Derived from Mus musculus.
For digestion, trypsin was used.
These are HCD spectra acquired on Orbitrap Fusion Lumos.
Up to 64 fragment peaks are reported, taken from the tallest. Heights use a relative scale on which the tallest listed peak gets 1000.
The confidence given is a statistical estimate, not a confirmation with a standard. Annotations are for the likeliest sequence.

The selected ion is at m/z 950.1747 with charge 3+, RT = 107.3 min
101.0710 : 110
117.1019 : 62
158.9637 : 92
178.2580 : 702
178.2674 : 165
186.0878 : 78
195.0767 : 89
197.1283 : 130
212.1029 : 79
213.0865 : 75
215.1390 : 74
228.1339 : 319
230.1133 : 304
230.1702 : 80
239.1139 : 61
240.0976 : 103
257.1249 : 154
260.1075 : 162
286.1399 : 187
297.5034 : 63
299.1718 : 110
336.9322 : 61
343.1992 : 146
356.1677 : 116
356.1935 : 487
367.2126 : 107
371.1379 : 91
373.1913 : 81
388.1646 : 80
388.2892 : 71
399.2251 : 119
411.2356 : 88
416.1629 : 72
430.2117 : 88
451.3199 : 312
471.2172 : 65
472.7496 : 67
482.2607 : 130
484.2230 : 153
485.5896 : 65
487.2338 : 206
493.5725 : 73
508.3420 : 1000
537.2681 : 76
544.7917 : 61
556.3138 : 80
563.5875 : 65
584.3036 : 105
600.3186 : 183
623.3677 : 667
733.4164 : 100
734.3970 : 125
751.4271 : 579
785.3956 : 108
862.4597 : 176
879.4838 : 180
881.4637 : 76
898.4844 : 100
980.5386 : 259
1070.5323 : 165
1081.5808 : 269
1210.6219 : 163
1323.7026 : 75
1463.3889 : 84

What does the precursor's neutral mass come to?
2847.502 Da, the result of (m/z minus 1.00728) times 3.

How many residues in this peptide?
It contains 23 residues.

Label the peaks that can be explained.
imm(Q): 101.07
int GQ: 186.09
int IT-H2O: 197.13
int TQ-H2O: 212.10
int IT: 215.14
b2: 228.13
int TQ: 230.11
int QQ: 257.12
int QM: 260.11
int IDG: 286.14
int IGQ: 299.17
int ITQ: 343.20
b3: 356.19
y4-H2O^2: 367.21
int QMI: 373.19
int QQM: 388.16
int IDGL: 399.23
int QMIG: 430.21
y1: 451.32
y6-NH3^2: 482.26
b4: 487.23
y2: 508.34
b5: 600.32
y3: 623.37
y4-H2O: 733.42
y4-NH3: 734.40
y4: 751.43
b7: 785.40
y5-NH3: 862.46
y5: 879.48
b8-NH3: 881.46
b8: 898.48
y6: 980.54
b10: 1070.53
y7: 1081.58
y8: 1210.62
y9: 1323.70

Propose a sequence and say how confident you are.
VQQMIGQIDGLITQLETTQQDGK(tmtpro) (99%)